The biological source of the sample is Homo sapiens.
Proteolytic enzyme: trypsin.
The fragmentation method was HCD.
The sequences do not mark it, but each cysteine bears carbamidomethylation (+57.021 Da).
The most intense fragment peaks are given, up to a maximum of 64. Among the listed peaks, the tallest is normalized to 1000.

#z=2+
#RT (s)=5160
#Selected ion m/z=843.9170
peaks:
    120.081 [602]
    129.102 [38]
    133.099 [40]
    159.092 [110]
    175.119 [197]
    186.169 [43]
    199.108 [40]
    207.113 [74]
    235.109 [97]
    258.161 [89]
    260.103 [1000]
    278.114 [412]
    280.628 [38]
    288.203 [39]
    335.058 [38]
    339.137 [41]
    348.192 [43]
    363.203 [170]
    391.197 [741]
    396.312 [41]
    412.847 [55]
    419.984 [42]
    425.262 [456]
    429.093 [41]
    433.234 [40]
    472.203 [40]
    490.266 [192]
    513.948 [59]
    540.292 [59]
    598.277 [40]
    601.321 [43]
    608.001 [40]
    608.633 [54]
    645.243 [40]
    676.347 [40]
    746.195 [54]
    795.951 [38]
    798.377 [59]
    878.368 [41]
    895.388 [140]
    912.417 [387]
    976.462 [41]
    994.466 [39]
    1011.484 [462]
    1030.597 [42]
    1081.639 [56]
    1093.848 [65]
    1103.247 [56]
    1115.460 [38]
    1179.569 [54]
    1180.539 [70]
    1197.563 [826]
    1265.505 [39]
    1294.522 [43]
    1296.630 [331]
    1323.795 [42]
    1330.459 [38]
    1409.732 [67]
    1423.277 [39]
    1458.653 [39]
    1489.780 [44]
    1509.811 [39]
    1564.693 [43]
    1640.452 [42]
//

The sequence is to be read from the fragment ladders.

The precursor ion (m/z 843.9170, charge 2+) has a neutral mass of 1685.819 Da.

y ions in order from the C-terminus, measured from water plus a proton (19.018):
y1 175.119: +156.101 = R
y2 288.203: +113.084 = L/I
y3 425.262: +137.059 = H
y4 540.292: +115.030 = D
y6 798.377: +258.085 = a mass that would fit E + E
y7 912.417: +114.040 = N
y8 1011.484: +99.067 = V
y9 1197.563: +186.079 = W
y10 1296.630: +99.067 = V
Mass difference, last y ion to MH+: 390.20 = a stretch of undetermined residues

b series, N-terminal end first, starting from the mass of a proton (1.007):
b2 278.114: +277.107 = a mass that would fit N + Y
b3 391.197: +113.083 = L/I
b4 490.266: +99.069 = V
b5 676.347: +186.081 = W

The steps fix (277.107 Da)LVWVN(258.085 Da)DHLR, where a mass stands for residues that they leave open. L stands for leucine or isoleucine, which have the same mass.

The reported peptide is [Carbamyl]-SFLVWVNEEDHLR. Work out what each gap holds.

The gap of 277.107 is [Carbamyl]-SF, calculated 277.106.
The gap of 258.085 is EE, calculated 258.085.
The whole peptide comes to 1685.816 Da, against 1685.819 measured.

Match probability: 99%
Assigned peaks:
  120.081 imm. F
  159.092 imm. W
  175.119 y1+
  260.103 b2-H2O+
  278.114 b2+
  288.203 y2+
  363.203 a3+
  391.197 b3+
  425.262 y3+
  472.203 internal-VNEE
  490.266 b4+
  540.292 y4+
  676.347 b5+
  798.377 y6+
  895.388 y7-NH3+
  912.417 y7+
  994.466 y8-NH3+
  1011.484 y8+
  1180.539 y9-NH3+
  1197.563 y9+
  1296.630 y10+